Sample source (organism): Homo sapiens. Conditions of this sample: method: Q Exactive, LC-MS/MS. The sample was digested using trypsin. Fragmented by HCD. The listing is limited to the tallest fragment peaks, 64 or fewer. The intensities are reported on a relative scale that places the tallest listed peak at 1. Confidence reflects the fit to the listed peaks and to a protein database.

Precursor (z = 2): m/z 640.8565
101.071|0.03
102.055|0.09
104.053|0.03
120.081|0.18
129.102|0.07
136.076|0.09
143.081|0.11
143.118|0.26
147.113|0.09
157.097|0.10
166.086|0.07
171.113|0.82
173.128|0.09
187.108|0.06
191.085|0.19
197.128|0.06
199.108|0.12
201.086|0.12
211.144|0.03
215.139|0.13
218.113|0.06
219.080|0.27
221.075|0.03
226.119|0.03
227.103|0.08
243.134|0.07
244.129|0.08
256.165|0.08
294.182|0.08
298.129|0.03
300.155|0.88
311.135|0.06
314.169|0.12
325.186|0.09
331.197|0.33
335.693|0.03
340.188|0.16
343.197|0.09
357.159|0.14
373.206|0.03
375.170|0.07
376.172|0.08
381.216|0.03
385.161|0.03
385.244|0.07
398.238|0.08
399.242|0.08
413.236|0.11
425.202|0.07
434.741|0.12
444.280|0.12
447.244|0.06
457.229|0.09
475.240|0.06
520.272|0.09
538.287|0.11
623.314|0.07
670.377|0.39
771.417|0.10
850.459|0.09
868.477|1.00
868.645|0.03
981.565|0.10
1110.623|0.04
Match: VAELPTPELPSK, probability 0.99
Monoisotopic mass: 1279.7024 Da
Share of listed intensity explained: 66%
Bonds covered: 8 of 11
Protein's organism: Homo sapiens
Order taken from the database: V1-A2, P7-E8, P10-S11
Marked peaks:
102.06  E immonium
129.10  y(1)-H2O
143.12  a(2)
147.11  y(1)
171.11  b(2)
199.11  int(PT)
201.09  int(AE)
211.14  int(LP)
215.14  int(EL-CO)
227.10  int(PE)
243.13  int(EL)
300.16  b(3)
314.17  y(3)-NH3
331.20  y(3)
335.69  y(6)^2+
340.19  int(ELP)
385.24  a(4)
413.24  b(4)
425.20  int(PTPE)
434.74  y(8)^2+
444.28  y(4)
538.29  int(PTPEL)
670.38  y(6)
771.42  y(7)
850.46  y(8)-H2O
868.48  y(8)
981.57  y(9)